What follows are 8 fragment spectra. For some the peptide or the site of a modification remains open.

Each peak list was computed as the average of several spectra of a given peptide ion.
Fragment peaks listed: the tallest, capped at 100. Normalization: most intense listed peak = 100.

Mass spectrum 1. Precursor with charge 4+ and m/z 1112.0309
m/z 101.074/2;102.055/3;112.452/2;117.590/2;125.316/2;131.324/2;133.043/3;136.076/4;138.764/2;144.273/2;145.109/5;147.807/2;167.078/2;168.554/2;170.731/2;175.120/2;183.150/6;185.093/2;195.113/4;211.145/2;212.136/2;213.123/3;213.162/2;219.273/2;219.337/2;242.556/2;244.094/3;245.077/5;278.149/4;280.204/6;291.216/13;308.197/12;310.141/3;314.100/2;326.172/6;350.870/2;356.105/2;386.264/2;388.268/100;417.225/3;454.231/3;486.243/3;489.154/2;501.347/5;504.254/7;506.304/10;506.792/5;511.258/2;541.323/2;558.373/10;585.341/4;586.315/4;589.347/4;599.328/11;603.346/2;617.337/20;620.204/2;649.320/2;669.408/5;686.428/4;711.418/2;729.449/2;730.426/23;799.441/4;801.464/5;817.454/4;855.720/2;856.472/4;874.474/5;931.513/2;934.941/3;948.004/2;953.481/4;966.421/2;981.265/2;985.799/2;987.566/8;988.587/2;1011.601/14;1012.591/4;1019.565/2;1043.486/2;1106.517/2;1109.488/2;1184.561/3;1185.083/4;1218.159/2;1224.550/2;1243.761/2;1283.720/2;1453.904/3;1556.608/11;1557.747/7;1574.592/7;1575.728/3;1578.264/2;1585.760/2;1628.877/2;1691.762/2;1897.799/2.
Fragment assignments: y1 (291.216); y2 (388.268); y3 (501.347); y4 (558.373); y5 (686.428); y6 (801.464); y8 (1011.601); y8(2+) (506.304); y9(2+) (586.315); y20(2+) (1224.550); b3 (417.225); b4 (504.254); b5 (617.337); b6 (730.426); b7 (817.454); b8 (874.474); b9 (987.566); b14 (1575.728); y5-NH3 (669.408); b4-H2O (486.243); b5-H2O (599.328); b7-H2O (799.441); b8-H2O (856.472); b14-H2O (1557.747); a5 (589.347); internal PL-CO (183.150); internal PP (195.113); internal PL (211.145); internal LV (213.162); internal QD (244.094); internal DE (245.077); internal PPL (308.197); internal DPP (310.141); internal PLD (326.172); internal PLDQ (454.231); internal DEED (489.154); internal PLDQG (511.258); imm(E) (102.055); imm(C(cam)) (133.043); tag ion (145.109); y8 M+1 (1012.591)
Sequence: [iTRAQ4plex]-ASNSLISGLSQDEEDPPLPPT[Phospho]PM[Oxidation]NSLVDEC[Carbamidomethyl]PLDQGLPK[iTRAQ4plex]
Match probability: 35%
Competing matches: [iTRAQ4plex]-ASNSLISGLS[Phospho]QDEEDPPLPPTPM[Oxidation]NSLVDEC[Carbamidomethyl]PLDQGLPK[iTRAQ4plex] - 30%; [iTRAQ4plex]-ASNSLISGLSQDEEDPPLPPTPM[Oxidation]NS[Phospho]LVDEC[Carbamidomethyl]PLDQGLPK[iTRAQ4plex] - 20%
Source protein: Exopolyphosphatase PRUNE1 (Prune1, Q8BIW1)
Protein positions: 391-428

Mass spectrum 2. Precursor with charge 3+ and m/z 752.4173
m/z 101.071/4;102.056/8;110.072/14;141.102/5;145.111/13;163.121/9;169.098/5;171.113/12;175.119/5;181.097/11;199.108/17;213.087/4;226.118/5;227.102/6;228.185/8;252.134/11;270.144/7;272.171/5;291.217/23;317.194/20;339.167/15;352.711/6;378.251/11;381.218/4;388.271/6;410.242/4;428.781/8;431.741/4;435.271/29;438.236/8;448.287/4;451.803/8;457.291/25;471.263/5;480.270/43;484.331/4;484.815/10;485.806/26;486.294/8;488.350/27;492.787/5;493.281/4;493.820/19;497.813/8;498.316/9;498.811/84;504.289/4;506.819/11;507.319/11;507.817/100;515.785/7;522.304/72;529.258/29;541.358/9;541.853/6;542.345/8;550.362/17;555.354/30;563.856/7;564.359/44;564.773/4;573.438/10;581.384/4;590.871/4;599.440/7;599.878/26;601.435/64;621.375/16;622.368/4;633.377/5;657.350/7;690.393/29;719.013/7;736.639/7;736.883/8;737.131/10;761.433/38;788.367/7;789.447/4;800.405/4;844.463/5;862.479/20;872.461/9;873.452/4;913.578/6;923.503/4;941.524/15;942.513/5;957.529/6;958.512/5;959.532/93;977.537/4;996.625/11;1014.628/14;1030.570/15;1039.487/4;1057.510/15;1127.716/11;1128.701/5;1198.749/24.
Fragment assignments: y1 (291.217); y2 (378.251); y3 (435.271); y4 (522.304); y5 (621.375); y6 (788.367); y9 (1057.510); y9(2+) (529.258); y10(2+) (564.773); b2 (488.350); b3 (601.435); b6(2+) (428.781); b7 (913.578); b7(2+) (457.291); b8 (1014.628); b8(2+) (507.817); b9 (1127.716); b9(2+) (564.359); b10 (1198.749); b10(2+) (599.878); y4-H2O (504.289); y6-H3PO4 (690.393); y7-H3PO4 (761.433); y7-H3PO4(2+) (381.218); y8-H3PO4 (862.479); y8-H3PO4(2+) (431.741); y9-H3PO4 (959.532); y9-H3PO4(2+) (480.270); y10-H3PO4 (1030.570); y10-H3PO4(2+) (515.785); b7-H2O(2+) (448.287); b8-H2O (996.625); b8-H2O(2+) (498.811); b9-H2O(2+) (555.354); b10-H2O(2+) (590.871); a3 (573.438); internal AP-CO (141.102); internal AP (169.098); internal PT-CO (171.113); internal PT-H2O (181.097); internal PT (199.108); internal APT-H2O (252.134); internal APT (270.144); tag ion (145.111); y5 M+1 (622.368); b9 M+1 (1128.701)
Sequence: [iTRAQ4plex]-AK[iTRAQ4plex]IPGTGTLAPTAS[Phospho]VSGSK[iTRAQ4plex]
Match probability: 99%
Competing matches: none
Source protein: Reticulon-2 (Rtn2, O70622)
Protein positions: 449-467

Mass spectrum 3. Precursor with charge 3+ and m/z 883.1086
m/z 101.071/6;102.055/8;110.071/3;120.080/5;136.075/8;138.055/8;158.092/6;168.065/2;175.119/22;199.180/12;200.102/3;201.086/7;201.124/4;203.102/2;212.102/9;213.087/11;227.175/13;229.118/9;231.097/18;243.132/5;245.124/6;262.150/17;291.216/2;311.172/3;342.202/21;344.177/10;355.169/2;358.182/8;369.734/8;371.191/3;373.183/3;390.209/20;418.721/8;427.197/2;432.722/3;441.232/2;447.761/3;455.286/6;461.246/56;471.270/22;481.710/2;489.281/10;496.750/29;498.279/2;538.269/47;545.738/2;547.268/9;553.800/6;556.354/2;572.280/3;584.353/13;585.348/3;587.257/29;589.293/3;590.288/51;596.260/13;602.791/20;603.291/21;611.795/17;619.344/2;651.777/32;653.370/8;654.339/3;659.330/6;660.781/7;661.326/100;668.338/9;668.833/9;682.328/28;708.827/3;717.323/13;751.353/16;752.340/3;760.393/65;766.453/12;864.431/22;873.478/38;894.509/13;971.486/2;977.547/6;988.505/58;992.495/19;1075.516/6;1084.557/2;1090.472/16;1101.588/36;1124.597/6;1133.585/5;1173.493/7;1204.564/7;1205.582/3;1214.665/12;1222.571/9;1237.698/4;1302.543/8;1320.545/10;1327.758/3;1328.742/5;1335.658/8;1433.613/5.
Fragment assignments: y1 (175.119); y2 (262.150); y3 (390.209); y4 (461.246); y5 (590.288); y6 (661.326); y7 (760.393); y8 (873.478); y9 (988.505); y10 (1101.588); y11 (1214.665); y12 (1327.758); b5 (682.328); b8 (1090.472); y1-NH3 (158.092); y2-NH3 (245.124); y3-NH3 (373.183); y5-H2O (572.280); y9-NH3 (971.486); y10-NH3 (1084.557); b3-H3PO4 (358.182); b4-H3PO4 (471.270); b5-H3PO4 (584.353); b6-H3PO4 (751.353); b7-H3PO4 (864.431); b8-H3PO4 (992.495); b10-H3PO4 (1222.571); b10-H2O (1302.543); b11-H3PO4 (1335.658); a5 (654.339); internal LL-CO (199.180); internal AQ (200.102); internal AE (201.086); internal SL (201.124); internal TE-CO (203.102); internal TE-H2O (213.087); internal LL (227.175); internal LD (229.118); internal TE (231.097); internal EL (243.132); internal LLD (342.202); internal TEL (344.177); internal VAEA (371.191); internal LLLD (455.286); imm(Q) (101.071); imm(E) (102.055); b5-H3PO4 M+1 (585.348)
Sequence: [iTRAQ4plex]-S[Phospho]GSLLS[Phospho]LQTELLLDLVAEAQSR
Match probability: 55%
Competing matches: [iTRAQ4plex]-SGS[Phospho]LLS[Phospho]LQTELLLDLVAEAQSR - 40%
Source protein: G-protein-signaling modulator 3 (Gpsm3, Q3U1Z5)
Protein positions: 53-74

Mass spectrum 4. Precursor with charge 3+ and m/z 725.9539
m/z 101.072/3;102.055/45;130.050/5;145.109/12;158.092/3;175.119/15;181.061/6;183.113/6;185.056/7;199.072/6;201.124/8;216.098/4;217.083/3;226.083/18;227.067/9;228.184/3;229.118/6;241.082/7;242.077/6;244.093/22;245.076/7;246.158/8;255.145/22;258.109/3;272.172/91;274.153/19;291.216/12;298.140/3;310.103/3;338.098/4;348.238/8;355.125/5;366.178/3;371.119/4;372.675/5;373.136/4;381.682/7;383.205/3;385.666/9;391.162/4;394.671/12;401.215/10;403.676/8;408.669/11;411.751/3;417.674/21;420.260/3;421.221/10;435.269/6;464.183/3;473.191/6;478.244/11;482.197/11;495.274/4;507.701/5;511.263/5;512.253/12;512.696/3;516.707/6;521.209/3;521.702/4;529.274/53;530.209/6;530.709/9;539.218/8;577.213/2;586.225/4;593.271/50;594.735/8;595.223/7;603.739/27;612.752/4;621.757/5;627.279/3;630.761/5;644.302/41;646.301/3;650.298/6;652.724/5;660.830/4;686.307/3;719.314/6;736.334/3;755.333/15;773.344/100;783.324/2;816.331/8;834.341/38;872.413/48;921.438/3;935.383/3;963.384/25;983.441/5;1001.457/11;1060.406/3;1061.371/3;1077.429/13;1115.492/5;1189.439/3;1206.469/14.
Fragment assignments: y1 (175.119); y2 (272.172); y3 (401.215); y4 (529.274); y5 (644.302); y6 (773.344); y7 (872.413); y8 (1001.457); y9 (1115.492); b1 (274.153); b2 (421.221); b3 (478.244); b4 (593.271); b5 (650.298); y1-NH3 (158.092); y2-NH3 (255.145); y3-H2O (383.205); y4-H2O (511.263); y4-NH3 (512.253); y5-NH3 (627.279); y6-H2O (755.333); y8-H2O (983.441); b6-H3PO4 (719.314); b7-H3PO4 (834.341); b8-H3PO4 (963.384); b9-H3PO4 (1077.429); b10-H3PO4 (1206.469); a1 (246.158); internal EV-CO (201.124); internal EN-CO (216.098); internal DE-CO (217.083); internal EN-H2O (226.083); internal DE-H2O (227.067); internal EV (229.118); internal EN (244.093); internal DE (245.076); internal QE (258.109); internal ENE-H2O (355.125); internal ENE (373.136); internal EVED (473.191); imm(Q) (101.072); imm(E) (102.055); tag ion (145.109)
Sequence: [iTRAQ4plex]-EFGDGS[Phospho]DENEVEDQEPR
Match probability: 99%
Competing matches: none
Source protein: DnaJ homolog subfamily C member 21 (Dnajc21, E9Q8D0)
Protein positions: 278-294

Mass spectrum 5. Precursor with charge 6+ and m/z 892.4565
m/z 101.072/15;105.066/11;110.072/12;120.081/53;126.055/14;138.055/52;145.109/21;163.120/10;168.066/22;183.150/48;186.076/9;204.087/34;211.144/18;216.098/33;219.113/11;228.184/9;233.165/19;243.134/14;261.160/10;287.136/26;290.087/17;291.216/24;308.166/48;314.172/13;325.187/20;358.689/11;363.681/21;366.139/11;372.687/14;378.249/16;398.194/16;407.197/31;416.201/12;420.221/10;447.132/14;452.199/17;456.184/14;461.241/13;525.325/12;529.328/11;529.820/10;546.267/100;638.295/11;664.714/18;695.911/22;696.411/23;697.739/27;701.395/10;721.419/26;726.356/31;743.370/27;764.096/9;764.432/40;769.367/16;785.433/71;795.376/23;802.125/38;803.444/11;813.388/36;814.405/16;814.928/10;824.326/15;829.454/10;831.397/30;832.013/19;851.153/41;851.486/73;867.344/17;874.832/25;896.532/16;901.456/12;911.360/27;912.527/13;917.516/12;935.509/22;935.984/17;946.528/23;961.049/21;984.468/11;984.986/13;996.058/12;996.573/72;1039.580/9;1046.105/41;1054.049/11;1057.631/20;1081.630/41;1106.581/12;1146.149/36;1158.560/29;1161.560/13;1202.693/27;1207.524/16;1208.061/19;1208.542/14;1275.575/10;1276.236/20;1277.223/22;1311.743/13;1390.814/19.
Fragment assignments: y1 (291.216); y2 (378.249); y5 (785.433); y6 (1057.631); y9 (1390.814); y9(2+) (695.911); y10(2+) (832.013); y11(2+) (896.532); y12(2+) (961.049); y13(2+) (996.573); y13(3+) (664.714); y14(2+) (1046.105); y14(3+) (697.739); y15(2+) (1081.630); y15(3+) (721.419); y16(2+) (1146.149); y16(3+) (764.432); y17(2+) (1202.693); y17(3+) (802.125); y18(2+) (1276.236); y18(3+) (851.153); y19(2+) (1311.743); y19(3+) (874.832); y20(3+) (917.516); y21(3+) (946.528); b3 (420.221); b5-H3PO4 (546.267); b7-H2O (824.326); b8-H3PO4 (831.397); b8-H2O (911.360); b20-H3PO4(2+) (1158.560); internal PI-CO (183.150); internal PI (211.144); internal SQ (216.098); internal AF (219.113); internal FL-CO (233.165); internal LE (243.134); internal FL (261.160); internal SQA (287.136); internal LEA (314.172); internal PIN (325.187); internal SEDD (447.132); internal AFLE (461.241); imm(Q) (101.072); imm(H) (110.072); imm(F) (120.081); tag ion (145.109); y9(2+) M+1 (696.411); y18(3+) M+1 (851.486)
Sequence: [iTRAQ4plex]-SSTGS[Phospho]PTSPINAEK[iTRAQ4plex]LESEDDVSQAFLEAVAEEK[iTRAQ4plex]PHVK[iTRAQ4plex]PYFSK[iTRAQ4plex]
Match probability: 95%
Competing matches: none
Source protein: Myosin light chain kinase, smooth muscle (Mylk, Q6PDN3)
Protein positions: 1794-1835

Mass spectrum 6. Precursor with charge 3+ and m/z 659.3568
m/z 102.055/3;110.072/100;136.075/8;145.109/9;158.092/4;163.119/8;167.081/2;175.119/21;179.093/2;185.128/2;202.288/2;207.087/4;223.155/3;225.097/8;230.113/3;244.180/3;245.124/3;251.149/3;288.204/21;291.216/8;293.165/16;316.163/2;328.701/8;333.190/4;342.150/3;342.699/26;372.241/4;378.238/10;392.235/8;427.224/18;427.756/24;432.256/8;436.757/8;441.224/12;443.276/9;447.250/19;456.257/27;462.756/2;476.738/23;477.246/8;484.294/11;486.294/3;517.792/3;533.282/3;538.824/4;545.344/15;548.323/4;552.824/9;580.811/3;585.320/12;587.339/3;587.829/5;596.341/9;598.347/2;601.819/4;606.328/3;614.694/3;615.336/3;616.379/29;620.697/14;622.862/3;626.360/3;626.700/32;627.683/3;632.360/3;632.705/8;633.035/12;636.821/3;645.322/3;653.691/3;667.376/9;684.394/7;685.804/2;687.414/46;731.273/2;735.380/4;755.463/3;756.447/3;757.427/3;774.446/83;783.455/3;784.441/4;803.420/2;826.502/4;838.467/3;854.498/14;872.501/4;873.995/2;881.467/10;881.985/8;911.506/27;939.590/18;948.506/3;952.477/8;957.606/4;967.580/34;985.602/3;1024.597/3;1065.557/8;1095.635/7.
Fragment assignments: y1 (175.119); y3 (333.190); y4 (432.256); y5 (545.344); y6 (616.379); y7 (687.414); y8 (774.446); y9 (911.506); y9(2+) (456.257); y10 (1024.597); y11 (1095.635); y11(2+) (548.323); b4(2+) (342.150); b6(2+) (441.224); b7 (952.477); b7(2+) (476.738); b8 (1065.557); b8(2+) (533.282); b9(2+) (601.819); b10(2+) (645.322); y1-NH3 (158.092); y2-NH3 (245.124); y3-NH3 (316.163); y8-H2O (756.447); y8-NH3 (757.427); y9-H2O(2+) (447.250); b4-H3PO4 (585.320); b4-H3PO4(2+) (293.165); b5-H3PO4 (684.394); b5-H3PO4(2+) (342.699); b6-H3PO4 (783.455); b6-H3PO4(2+) (392.235); b7-H3PO4 (854.498); b7-H3PO4(2+) (427.756); b8-H3PO4 (967.580); b8-H3PO4(2+) (484.294); b9-H3PO4(2+) (552.824); b10-H3PO4(2+) (596.341); b10-NH3(2+) (636.821); b12-H3PO4(2+) (667.376); prec-H3PO4(3+) (626.700); prec-NH3(3+) (653.691); internal AL (185.128); internal HS-H2O (207.087); internal LH-CO (223.155); internal HS (225.097); internal SAA (230.113); internal LH (251.149); imm(H) (110.072); tag ion (145.109); b7(2+) M+1 (477.246)
Sequence: [iTRAQ4plex]-SRQS[Phospho]VVALHSAALVASR
Match probability: 65%
Competing matches: [iTRAQ4plex]-S[Phospho]RQSVVALHSAALVASR - 35%
Source protein: Protein phosphatase Slingshot homolog 3 (Ssh3, Q8K330)
Protein positions: 591-607

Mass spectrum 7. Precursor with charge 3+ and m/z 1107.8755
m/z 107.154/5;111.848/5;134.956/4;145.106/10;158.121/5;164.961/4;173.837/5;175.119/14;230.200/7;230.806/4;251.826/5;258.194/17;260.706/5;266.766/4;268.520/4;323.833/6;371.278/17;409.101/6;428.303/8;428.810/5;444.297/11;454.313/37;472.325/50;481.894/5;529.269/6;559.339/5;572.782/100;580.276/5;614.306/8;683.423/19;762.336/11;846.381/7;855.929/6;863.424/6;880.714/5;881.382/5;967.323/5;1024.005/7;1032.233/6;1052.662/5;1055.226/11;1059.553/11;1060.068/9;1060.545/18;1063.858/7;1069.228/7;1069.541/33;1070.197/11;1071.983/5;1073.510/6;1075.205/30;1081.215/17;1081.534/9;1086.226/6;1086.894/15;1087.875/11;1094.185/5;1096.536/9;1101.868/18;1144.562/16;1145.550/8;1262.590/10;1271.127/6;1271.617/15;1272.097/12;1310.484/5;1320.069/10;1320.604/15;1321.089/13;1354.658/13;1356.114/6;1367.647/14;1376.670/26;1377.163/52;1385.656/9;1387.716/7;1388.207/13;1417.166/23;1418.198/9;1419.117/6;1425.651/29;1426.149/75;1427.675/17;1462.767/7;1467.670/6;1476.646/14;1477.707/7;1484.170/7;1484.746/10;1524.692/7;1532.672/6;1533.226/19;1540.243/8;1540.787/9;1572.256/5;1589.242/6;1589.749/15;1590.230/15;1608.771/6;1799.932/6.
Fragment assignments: y1 (175.119); y3 (444.297); y4 (559.339); y9 (1144.562); y9(2+) (572.782); y12(2+) (762.336); y14(2+) (846.381); y24(2+) (1320.069); y25(2+) (1377.163); y26(2+) (1425.651); b1 (258.194); b2 (371.278); b3 (472.325); b5 (683.423); y10-H3PO4(2+) (614.306); y15-NH3(2+) (881.382); y19-H2O(2+) (1073.510); y23-H2O(2+) (1262.590); y24-H3PO4(2+) (1271.127); y26-H3PO4(2+) (1376.670); y26-NH3(2+) (1417.166); y27-NH3(2+) (1467.670); b3-H2O (454.313); a1 (230.200); prec-H3PO4(3+) (1075.205); prec-H2O(3+) (1101.868); y9 M+1 (1145.550); y24-H3PO4(2+) M+1 (1271.617); y24-H3PO4(2+) M+2 (1272.097); y26(2+) M+1 (1426.149)
Sequence: [iTRAQ4plex]-LLTPNPGYGTQVGTSPAPTT[Phospho]PTEEEDLRR
Match probability: 85%
Competing matches: anything else - 15%
Source protein: Mucolipin-1 (Mcoln1, Q99J21)
Protein positions: 15-43

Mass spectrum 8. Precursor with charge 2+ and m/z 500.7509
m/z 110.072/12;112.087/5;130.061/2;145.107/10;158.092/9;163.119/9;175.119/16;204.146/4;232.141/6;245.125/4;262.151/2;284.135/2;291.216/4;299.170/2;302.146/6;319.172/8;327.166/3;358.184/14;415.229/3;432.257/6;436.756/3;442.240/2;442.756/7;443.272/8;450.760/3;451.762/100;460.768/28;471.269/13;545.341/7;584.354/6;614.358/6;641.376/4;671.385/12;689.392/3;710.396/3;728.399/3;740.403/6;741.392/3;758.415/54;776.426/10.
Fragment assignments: y1 (175.119); y2 (262.151); y3 (319.172); y4 (432.257); y5 (545.341); b1 (232.141); y1-NH3 (158.092); y2-NH3 (245.125); y3-NH3 (302.146); y4-NH3 (415.229); y6-H3PO4 (614.358); y7-H3PO4 (671.385); b3-H3PO4 (358.184); b4-H3PO4 (471.269); b5-H3PO4 (584.354); b6-H3PO4 (641.376); a1 (204.146); prec-H3PO4(2+) (451.762); imm(R-NH3) (112.087); tag ion (145.107)
Sequence: [iTRAQ4plex]-SGS[Phospho]IIGSR
Match probability: 99%
Competing matches: none
Source protein: Serine/arginine-rich splicing factor 7 (Srsf7, Q8BL97)
Protein positions: 210-217

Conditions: Sample: Mus musculus. Fragmentation was carried out by HCD.